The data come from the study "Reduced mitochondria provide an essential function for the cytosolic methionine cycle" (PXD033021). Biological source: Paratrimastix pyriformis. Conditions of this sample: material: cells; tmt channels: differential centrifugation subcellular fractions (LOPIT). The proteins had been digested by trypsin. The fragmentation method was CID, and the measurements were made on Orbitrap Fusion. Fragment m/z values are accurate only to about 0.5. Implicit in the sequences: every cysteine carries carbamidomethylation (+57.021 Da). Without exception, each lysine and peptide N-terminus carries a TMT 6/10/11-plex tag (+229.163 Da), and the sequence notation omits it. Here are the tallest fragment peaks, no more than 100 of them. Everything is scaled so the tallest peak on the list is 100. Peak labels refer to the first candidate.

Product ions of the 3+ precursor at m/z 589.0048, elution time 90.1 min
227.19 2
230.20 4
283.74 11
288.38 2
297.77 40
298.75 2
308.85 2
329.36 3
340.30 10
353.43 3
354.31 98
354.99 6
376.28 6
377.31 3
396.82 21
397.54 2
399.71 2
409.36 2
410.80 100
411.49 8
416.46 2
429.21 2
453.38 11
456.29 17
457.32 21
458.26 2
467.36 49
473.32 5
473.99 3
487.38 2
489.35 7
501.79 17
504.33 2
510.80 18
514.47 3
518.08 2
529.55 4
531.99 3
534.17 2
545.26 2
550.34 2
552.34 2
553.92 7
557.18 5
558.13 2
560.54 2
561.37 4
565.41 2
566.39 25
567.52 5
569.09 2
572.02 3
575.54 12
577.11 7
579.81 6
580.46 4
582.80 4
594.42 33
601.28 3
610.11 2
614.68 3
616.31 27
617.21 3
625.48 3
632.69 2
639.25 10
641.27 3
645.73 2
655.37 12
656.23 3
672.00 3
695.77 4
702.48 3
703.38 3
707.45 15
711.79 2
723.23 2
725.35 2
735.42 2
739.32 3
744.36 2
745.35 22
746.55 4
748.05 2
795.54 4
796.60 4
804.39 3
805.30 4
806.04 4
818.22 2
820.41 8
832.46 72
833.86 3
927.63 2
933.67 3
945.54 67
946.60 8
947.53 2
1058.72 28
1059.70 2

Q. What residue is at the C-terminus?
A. That is arginine (R).

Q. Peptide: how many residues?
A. Residue count: 13.

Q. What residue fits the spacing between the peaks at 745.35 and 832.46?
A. Here the gap is 87.11, a match for serine (S) with its residue mass of 87.03.

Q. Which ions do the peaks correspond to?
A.
ion	m/z
b3++	297.77
b1+	329.36
b4++	354.31
b5++	410.80
y4+	456.29
b2+	457.32
b2+ 13C	458.26
b6++	467.36
b7-H2O++	501.79
b7++	510.80
a3+ or b8-H2O++	566.39
b8++	575.54
b3+	594.42
y5+	616.31
y5+ 13C	617.21
b4+	707.45
y6+	745.35
y7+	832.46
b6+	933.67
y8+	945.54
y8+ 13C	946.60
y9+	1058.72
y9+ 13C	1059.70

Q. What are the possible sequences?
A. VQHLIISECPALR (prob. 99%)